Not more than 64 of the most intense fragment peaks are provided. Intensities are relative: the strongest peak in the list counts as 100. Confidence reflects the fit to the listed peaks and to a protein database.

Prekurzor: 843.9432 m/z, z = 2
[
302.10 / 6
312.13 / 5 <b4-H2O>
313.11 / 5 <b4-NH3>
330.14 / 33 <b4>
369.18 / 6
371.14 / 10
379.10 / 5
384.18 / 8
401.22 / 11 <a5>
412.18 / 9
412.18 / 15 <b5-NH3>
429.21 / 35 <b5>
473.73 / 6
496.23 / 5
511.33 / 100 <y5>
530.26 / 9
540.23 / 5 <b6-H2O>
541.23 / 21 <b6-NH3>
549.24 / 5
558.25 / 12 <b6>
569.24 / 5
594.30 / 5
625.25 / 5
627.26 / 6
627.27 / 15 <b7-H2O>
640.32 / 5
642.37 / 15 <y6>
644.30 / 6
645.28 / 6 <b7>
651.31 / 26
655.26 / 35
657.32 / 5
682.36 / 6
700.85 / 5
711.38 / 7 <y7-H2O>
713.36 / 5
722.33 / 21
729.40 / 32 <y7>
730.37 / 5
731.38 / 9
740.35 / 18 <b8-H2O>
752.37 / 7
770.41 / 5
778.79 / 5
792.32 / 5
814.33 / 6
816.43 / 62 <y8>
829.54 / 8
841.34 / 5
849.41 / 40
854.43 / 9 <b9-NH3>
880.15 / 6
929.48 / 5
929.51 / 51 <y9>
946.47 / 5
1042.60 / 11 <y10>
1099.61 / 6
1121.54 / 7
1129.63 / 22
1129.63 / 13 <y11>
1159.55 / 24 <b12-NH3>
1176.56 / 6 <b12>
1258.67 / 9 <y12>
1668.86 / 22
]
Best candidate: TGGNVESILSSMPPAVK (99%)
Modified residues: none; Molecular formula: C72H123N19O25S; Theoretical neutral mass: 1685.8658 Da; Precursor error: +3.6 ppm; Intensity explained: 58%; Neutral mass: 1685.872 Da; Order taken from the database: T1-N4, P13-K17

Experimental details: The sample was prepared from Caulobacter vibrioides NA1000. Experimental condition: strain: NA1000; material: whole cells. Enzyme used for proteolysis: trypsin. Instrument used: timsTOF Pro.